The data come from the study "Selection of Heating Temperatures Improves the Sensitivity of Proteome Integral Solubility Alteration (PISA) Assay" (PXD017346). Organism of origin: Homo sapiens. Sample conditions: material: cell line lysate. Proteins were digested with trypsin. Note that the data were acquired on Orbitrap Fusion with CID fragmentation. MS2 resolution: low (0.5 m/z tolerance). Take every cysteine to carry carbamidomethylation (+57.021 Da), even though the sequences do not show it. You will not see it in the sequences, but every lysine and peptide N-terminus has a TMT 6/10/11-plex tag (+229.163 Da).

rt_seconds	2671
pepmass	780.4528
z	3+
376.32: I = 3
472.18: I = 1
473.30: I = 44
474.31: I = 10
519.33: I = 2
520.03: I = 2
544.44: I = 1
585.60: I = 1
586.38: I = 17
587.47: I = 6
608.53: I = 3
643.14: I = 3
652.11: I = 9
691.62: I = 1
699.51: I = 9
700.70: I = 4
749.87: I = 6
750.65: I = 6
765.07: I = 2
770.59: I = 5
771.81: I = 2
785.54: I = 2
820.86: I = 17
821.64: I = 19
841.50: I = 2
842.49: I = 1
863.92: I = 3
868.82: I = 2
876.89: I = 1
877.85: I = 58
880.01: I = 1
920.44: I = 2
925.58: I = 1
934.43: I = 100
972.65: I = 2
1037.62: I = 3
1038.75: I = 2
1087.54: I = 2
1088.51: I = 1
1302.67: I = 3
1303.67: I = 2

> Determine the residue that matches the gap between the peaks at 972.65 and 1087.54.
Gap of 114.89 observed, consistent with residue mass 115.03 for aspartate (D).

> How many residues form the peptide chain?
Residue count: 17.

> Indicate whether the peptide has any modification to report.
The answer is no.

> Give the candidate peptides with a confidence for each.
DHYTLIDQSPVAAILPK (confidence 99%)

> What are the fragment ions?
y1 376.32
y2 473.30
y2 isotope 474.31
y8++ 519.33
y3 586.38
y3 isotope 587.47
b8++ 608.53
b9++ 652.11
y4 699.51
y4 isotope 700.70
b11++ 749.87
y5 770.59
b13++ 820.86
b14++ 877.85
b15++ 934.43
b6 972.65
y8 1037.62
y8 isotope 1038.75
b7 1087.54
b7 isotope 1088.51
b9 1302.67
b9 isotope 1303.67

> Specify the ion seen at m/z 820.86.
The signal at m/z 820.86 is annotated b13++: the first 13 residues (DHYTLIDQSPVAA), charge 2+.

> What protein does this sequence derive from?
Ectonucleotide pyrophosphatase/phosphodiesterase family member 5 (ENPP5, Q9UJA9), residues 259 to 275.

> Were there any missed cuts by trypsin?
Count: 0.